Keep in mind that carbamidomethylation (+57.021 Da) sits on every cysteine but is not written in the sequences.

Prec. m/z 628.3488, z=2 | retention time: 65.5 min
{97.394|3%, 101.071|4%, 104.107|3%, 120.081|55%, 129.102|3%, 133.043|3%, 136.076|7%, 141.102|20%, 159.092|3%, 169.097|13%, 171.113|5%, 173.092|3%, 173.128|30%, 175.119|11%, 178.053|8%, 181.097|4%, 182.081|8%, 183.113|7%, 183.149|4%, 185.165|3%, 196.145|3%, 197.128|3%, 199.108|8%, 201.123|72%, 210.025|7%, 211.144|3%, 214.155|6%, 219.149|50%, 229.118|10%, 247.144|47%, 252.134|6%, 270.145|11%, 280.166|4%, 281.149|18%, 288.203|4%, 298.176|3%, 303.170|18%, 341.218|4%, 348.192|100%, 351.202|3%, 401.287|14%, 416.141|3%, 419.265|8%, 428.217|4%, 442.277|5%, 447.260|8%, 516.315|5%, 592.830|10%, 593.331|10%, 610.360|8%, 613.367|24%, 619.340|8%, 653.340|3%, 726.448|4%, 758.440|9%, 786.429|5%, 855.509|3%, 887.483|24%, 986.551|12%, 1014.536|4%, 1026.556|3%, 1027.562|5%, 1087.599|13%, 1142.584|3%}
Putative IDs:
- APTVEELDLLR, probability 99%
Mods: none; Calculated monoisotopic mass: 1254.6820 Da; Intensity explained: 23%; Bonds covered: 9 of 10; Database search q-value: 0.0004; From protein: Peptidase M20 dimerisation domain-containing protein (PLOB_00049729, A0ABN8Q2E7); Protein positions: 249-259; Taxon: Porites lobata; Neutral mass: 1254.683 Da; Stretches of unproven order: E6-L7
Peak identities: 175.119 [y1+ +R], 288.203 [y2+ +L], 401.287 [y3+ +L], 516.315 [y4+ +D], 758.440 [y6+ +EL], 887.483 [y7+ +E], 986.551 [y8+ +V], 1087.599 [y9+ +T], 592.830 [y10++ +P], 169.097 [b2+ +AP], 270.145 [b3+ +T], 252.134 [b3-H2O+], 351.202 [b4-H2O+], 141.102 [a2+], 619.340 [precursor-H2O++], 280.166 [internal PTV-H2O], 298.176 [internal PTV], 593.331 [y10++ isotope]

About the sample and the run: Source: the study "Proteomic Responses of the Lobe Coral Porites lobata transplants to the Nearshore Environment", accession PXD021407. Taxonomy: Porites lobata. The sample: material: coral fragment; extract: host S9 post-mitochondrial protein fraction, tryptic digest. Cleavage enzyme: trypsin. Instrument used: Q Exactive. Fragmentation used: HCD.